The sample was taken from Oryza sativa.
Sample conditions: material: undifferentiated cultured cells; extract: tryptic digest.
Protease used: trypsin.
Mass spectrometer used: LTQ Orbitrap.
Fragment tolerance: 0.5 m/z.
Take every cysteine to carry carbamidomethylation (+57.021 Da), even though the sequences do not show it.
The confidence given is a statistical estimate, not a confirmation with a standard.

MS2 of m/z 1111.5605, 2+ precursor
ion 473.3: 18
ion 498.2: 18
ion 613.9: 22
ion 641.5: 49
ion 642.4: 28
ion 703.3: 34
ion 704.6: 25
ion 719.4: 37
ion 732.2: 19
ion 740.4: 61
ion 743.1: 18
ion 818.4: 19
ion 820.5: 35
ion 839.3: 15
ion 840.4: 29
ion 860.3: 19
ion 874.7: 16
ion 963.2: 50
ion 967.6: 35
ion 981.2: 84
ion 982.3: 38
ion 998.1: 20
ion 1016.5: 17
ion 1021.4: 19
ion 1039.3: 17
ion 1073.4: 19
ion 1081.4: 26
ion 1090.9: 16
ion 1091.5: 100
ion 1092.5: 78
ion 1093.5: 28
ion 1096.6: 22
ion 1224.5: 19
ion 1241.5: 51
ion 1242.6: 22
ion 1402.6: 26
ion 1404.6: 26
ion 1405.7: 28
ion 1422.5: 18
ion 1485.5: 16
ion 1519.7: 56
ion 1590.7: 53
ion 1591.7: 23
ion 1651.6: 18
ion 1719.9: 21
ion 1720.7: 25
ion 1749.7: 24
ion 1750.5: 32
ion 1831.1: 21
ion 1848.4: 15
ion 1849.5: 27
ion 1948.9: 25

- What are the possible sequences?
  ACASLEADYQPPVTFVVVQK [99%]

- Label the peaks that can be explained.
  473.3 -> y4 | 719.4 -> y6 | 820.5 -> y7 | 1016.5 -> y9 | 1241.5 -> y11 | 1404.6 -> y12 | 1519.7 -> y13 | 1590.7 -> y14 | 1719.9 -> y15 | 860.3 -> y15++ | 703.3 -> b7 | 818.4 -> b8 | 981.2 -> b9 | 1402.6 -> b13 | 1749.7 -> b16 | 1096.6 -> y10-NH3 | 963.2 -> b9-H2O | 1485.5 -> b14-H2O | 1081.4 -> a10 | 982.3 -> b9 M+1 | 1242.6 -> y11 M+1 | 1405.7 -> y12 M+1 | 1591.7 -> y14 M+1 | 1720.7 -> y15 M+1

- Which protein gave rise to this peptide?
  Protein argonaute 1A (AGO1A, Q6EU14), residues 900 to 919 (not unique: other genes encoding it, 2).